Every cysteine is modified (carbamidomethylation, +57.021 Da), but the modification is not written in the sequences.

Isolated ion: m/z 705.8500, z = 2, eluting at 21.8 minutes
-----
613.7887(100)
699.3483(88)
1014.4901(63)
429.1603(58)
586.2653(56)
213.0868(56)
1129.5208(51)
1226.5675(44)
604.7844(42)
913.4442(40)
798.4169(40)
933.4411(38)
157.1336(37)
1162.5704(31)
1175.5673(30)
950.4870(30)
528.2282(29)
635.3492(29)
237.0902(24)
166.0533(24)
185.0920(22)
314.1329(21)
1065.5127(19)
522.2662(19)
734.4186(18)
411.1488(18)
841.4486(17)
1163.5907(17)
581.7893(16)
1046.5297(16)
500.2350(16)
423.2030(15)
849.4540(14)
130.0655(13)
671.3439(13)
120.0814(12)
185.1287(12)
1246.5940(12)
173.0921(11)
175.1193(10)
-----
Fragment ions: {"y1+ +R": 175.1193, "y3+ +M[+15.9949]T": 423.2030, "y4+ +Y": 586.2653, "y5+ +L": 699.3483, "y6+ +V": 798.4169, "y7+ +D": 913.4442, "y8+ +T": 1014.4901, "y9+ +D": 1129.5208, "y10+ +P": 1226.5675, "y10++": 613.7887, "b2+ +AL": 185.1287, "y4-CH4SO+": 522.2662, "y5-CH4SO+": 635.3492, "y6-CH4SO+": 734.4186, "y8-CH4SO+": 950.4870, "y10-CH4SO+": 1162.5704, "y10-CH4SO++": 581.7893, "y10-H2O++": 604.7844, "a2+": 157.1336, "internal-PD-CO": 185.0920, "internal-PD": 213.0868, "internal-PDT": 314.1329, "internal-PDTD": 429.1603, "internal-PDTDV": 528.2282}
Best candidate: ALPDTDVLYM[+15.9949]TR (secure)
Mods: oxidation on M10
Bonds covered: 9 of 11
Protein match: Multifunctional protein CAD (CAD, P27708)
Organism: Homo sapiens

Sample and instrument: Taxon: Homo sapiens. Recorded for this sample: run type: fraction series; strain: HEK293; material: cells; fraction: 06. Fragmentation type: HCD.